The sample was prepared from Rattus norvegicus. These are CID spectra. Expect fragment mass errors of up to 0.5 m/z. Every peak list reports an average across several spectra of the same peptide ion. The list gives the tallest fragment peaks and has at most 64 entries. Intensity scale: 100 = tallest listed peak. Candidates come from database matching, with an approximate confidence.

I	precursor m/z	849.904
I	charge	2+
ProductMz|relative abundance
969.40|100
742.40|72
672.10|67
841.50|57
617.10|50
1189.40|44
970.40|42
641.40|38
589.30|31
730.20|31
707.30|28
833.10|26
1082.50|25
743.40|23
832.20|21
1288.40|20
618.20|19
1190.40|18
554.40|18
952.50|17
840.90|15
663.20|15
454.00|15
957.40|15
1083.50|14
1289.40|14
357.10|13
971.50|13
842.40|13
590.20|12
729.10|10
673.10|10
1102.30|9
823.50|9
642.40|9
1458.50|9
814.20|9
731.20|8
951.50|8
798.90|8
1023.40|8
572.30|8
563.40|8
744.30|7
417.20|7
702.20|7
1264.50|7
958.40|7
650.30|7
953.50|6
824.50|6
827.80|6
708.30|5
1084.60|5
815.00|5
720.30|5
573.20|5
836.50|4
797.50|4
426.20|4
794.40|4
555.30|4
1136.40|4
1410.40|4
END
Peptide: Q[Gln->pyro-Glu]MNPYIQVTSHQNR
Conf.: 0.99
Modified residues: cyclisation to pyroglutamate on Q1
Elemental formula: C72H111N23O23S
Intensity explained: 61%
Bonds covered: 11 of 13
Protein's organism: Rattus norvegicus
Ions assigned:
mz,ion
417.20,y3+
554.40,y4+
641.40,y5+
742.40,y6+
969.40,y8+
1082.50,y9+
672.10,y11++
729.10,y12++
794.40,y13++
357.10,b3+
454.00,b4+
617.10,b5+
730.20,b6+
957.40,b8+
1410.40,b12+
823.50,y7-H2O+
951.50,y8-H2O+
952.50,y8-NH3+
1264.50,b11-H2O+
426.20,a4+
702.20,a6+
840.90,p-H2O++
555.30,y4+ isotope
618.20,b5+ isotope
642.40,y5+ isotope
731.20,b6+ isotope
743.40,y6+ isotope
824.50,y7-H2O+ isotope
953.50,y8-NH3+ isotope
958.40,b8+ isotope
970.40,y8+ isotope
1083.50,y9+ isotope